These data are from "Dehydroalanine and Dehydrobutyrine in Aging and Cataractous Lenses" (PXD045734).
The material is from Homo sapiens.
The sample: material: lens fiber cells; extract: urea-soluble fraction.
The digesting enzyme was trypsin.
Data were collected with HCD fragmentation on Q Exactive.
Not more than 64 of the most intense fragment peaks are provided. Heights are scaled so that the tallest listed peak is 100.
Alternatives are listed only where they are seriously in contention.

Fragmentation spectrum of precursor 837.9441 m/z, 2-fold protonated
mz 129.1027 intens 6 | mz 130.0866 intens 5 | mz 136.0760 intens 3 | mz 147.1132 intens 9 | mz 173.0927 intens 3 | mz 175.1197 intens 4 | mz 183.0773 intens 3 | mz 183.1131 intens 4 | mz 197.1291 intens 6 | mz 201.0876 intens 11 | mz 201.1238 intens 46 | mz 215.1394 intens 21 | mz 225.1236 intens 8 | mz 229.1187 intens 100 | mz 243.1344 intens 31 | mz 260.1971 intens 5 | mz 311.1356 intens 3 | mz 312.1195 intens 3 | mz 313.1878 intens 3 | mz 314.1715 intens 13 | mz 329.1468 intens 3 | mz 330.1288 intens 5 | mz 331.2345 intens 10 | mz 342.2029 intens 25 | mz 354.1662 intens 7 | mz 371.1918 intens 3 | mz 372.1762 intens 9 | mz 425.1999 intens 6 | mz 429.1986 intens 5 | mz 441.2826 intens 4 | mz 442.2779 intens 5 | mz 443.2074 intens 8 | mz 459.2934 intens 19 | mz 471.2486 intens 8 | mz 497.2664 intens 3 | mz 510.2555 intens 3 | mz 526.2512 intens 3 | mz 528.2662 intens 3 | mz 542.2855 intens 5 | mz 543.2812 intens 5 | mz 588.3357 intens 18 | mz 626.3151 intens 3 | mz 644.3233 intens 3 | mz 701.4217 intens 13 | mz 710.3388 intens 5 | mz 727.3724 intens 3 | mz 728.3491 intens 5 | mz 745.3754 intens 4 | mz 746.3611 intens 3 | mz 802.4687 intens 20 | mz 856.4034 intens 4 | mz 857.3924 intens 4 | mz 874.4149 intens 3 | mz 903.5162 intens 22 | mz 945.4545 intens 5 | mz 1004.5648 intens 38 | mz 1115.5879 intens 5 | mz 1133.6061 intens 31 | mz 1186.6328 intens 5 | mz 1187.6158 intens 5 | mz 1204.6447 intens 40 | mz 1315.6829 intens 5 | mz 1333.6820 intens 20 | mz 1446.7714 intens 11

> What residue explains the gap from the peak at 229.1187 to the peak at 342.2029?
The difference is 113.0842, which corresponds to leucine or isoleucine (L/I), residue mass 113.0841.

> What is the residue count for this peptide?
The peptide is 15 residues long.

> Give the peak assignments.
{"147.1132": "y1", "260.1971": "y2", "331.2345": "y3", "459.2934": "y4", "588.3357": "y5", "701.4217": "y6", "802.4687": "y7", "903.5162": "y8", "1004.5648": "y9", "1133.6061": "y10", "1204.6447": "y11", "1333.6820": "y12", "1446.7714": "y13", "229.1187": "b2", "342.2029": "b3", "471.2486": "b4", "542.2855": "b5", "129.1027": "y1-H2O", "130.0866": "y1-NH3", "441.2826": "y4-H2O", "1115.5879": "y10-H2O", "1186.6328": "y11-H2O", "1187.6158": "y11-NH3", "1315.6829": "y12-H2O", "856.4034": "b8-NH3", "201.1238": "a2", "173.0927": "int Q(+0.98)A-CO", "197.1291": "int TL-H2O", "201.0876": "int Q(+0.98)A", "215.1394": "int TL", "225.1236": "int EL-H2O", "243.1344": "int EL", "311.1356": "int EQA-H2O", "313.1878": "int QAI", "314.1715": "int LQ(+0.98)A", "329.1468": "int EQA", "330.1288": "int Q(+0.98)AQ(+0.98)", "354.1662": "int ELQ(+0.98)-H2O", "371.1918": "int LEQ", "372.1762": "int ELQ(+0.98)"}

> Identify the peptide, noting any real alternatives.
- VELQ(+0.98)AQ(+0.98)TTTLEQAIK, confident